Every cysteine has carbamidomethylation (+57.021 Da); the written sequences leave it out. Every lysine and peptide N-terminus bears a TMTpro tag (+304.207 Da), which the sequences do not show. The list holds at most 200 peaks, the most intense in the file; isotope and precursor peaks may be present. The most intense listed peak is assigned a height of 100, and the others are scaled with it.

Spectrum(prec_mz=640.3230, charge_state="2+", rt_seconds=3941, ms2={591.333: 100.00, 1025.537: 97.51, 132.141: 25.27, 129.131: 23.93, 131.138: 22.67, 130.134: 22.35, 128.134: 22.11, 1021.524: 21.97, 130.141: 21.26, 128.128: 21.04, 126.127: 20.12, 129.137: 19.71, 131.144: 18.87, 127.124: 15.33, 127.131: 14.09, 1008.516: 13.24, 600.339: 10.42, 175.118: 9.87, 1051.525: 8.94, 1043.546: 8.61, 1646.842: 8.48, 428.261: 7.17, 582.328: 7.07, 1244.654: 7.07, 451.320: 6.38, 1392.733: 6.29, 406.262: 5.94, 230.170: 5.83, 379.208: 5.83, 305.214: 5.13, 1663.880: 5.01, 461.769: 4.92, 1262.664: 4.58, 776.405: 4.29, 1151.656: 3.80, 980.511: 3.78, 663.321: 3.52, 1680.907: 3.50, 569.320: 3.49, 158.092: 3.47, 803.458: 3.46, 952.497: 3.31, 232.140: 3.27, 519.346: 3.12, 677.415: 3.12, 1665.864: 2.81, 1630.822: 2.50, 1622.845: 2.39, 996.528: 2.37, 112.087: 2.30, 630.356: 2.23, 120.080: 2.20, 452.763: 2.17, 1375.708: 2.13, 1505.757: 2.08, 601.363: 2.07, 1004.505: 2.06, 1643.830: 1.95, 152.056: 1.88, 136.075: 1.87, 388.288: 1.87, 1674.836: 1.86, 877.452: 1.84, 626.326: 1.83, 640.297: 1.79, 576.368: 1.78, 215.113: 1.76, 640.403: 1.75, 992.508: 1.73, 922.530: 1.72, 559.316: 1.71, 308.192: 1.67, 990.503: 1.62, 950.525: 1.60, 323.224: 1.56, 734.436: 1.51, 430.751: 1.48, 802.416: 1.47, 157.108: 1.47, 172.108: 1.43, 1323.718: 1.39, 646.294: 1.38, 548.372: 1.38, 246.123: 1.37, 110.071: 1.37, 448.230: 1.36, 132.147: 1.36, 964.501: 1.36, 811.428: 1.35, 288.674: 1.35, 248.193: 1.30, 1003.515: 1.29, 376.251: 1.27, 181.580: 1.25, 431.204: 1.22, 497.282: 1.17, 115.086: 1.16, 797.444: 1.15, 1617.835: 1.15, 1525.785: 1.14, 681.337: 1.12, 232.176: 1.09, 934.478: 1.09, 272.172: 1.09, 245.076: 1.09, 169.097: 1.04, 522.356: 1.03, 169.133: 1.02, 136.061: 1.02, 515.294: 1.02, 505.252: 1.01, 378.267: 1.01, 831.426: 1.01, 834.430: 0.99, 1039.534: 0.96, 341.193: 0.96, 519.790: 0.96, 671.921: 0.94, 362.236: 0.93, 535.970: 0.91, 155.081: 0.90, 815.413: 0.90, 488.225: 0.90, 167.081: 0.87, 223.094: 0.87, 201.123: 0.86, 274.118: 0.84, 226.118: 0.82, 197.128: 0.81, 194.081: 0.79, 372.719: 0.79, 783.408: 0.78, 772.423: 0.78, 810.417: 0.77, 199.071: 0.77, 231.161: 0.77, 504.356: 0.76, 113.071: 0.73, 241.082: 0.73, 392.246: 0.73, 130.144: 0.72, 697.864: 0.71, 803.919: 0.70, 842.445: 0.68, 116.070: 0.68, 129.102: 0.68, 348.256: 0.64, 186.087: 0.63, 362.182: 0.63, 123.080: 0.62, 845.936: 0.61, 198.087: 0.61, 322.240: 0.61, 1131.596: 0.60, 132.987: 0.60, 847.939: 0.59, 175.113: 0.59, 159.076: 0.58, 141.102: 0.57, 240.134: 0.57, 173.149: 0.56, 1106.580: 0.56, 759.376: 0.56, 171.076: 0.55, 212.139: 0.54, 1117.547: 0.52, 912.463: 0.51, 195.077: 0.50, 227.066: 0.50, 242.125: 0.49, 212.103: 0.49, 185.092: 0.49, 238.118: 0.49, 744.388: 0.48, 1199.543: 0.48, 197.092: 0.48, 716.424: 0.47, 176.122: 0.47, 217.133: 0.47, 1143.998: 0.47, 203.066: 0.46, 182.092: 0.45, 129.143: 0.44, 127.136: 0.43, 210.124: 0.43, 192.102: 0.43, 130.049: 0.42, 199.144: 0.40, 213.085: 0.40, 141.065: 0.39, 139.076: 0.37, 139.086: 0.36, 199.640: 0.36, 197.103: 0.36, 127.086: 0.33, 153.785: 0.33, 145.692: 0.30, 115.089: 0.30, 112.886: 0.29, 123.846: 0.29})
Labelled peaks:
* 175.118 = y1 +R
* 232.140 = y2 +G
* 379.208 = y3 +F
* 406.262 = b1 +T
* 519.346 = b2 +L
* 576.368 = b3 +G
* 677.415 = b4 +T
* 734.436 = b5 +G
* 157.108 = y1-H2O
* 158.092 = y1-NH3
* 215.113 = y2-NH3
* 362.182 = y3-NH3
* 448.230 = y4-H3PO4
* 505.252 = y5-H3PO4
* 663.321 = y7-H3PO4
* 776.405 = y8-H3PO4
* 716.424 = b5-H2O
* 803.458 = b6-H3PO4
* 950.525 = b7-H3PO4
* 378.267 = a1
* 548.372 = a3
* 591.333 = precursor-H3PO4++
* 112.087 = imm(R-NH3)
* 120.080 = imm(F)
* 305.214 = whole tag
* 126.127 = reporter
* 127.124 = reporter
* 127.131 = reporter
* 127.136 = reporter
* 128.128 = reporter
* 128.134 = reporter
* 129.131 = reporter
* 129.137 = reporter
* 129.143 = reporter
* 130.134 = reporter
* 130.141 = reporter
* 130.144 = reporter
* 131.138 = reporter
* 131.144 = reporter
* 132.141 = reporter
* 132.147 = reporter
* 176.122 = y1 13C
Top hit: TLGTGS(ph)FGR, confident, 99%
Modifications: phosphorylation on S6 | Elemental formula: C46[13C]7H88N13[15N]2O19P | Calculated monoisotopic mass: 1278.6294 Da | Explained intensity: 53% | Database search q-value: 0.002 | Observed mass: 1278.631 Da

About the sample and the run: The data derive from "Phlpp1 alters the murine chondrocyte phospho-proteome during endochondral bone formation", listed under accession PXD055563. Biological source: Mus musculus. The sample: material: chondrocytes; extract: phosphopeptide enriched (Fe-NTA); fraction: 10. Peptides were produced with trypsin as the protease. Spectrometer: Orbitrap Fusion Lumos.